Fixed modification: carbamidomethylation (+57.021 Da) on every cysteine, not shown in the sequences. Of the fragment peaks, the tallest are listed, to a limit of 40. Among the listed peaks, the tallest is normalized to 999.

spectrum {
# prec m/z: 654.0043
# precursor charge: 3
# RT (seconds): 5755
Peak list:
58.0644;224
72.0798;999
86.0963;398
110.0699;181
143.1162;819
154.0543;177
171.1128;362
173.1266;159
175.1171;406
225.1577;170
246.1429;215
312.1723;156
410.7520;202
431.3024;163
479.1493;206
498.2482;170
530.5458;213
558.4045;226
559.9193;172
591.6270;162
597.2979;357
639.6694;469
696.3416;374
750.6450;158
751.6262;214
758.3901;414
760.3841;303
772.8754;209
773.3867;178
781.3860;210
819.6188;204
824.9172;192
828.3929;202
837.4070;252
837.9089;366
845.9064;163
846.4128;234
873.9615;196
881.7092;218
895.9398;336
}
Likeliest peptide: GLVEK(+43.01)DFEQIGEFLHR
Confidence: less likely
Peak identities:
  72.0798 immonium V
  86.0963 immonium L/I
  110.0699 immonium H
  143.1162 a2
  171.1128 b2
  175.1171 y1
  312.1723 y2
  597.2979 y14 3+
  758.3901 y6
  772.8754 y12-NH3 2+
  781.3860 y12 2+
  824.9172 b14 2+
  837.4070 y13-NH3 2+
  837.9089 y13-NH3 2+ iso1
  845.9064 y13 2+
  846.4128 y13 2+ iso1

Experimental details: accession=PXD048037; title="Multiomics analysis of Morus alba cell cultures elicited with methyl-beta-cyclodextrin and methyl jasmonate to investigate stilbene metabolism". The sample originates from Morus alba. Experimental condition: material: suspension culture cells; extract: total protein, phenol extraction, tryptic digest. Digested with trypsin. Acquired on 6550 iFunnel Q-TOF LC/MS with CID.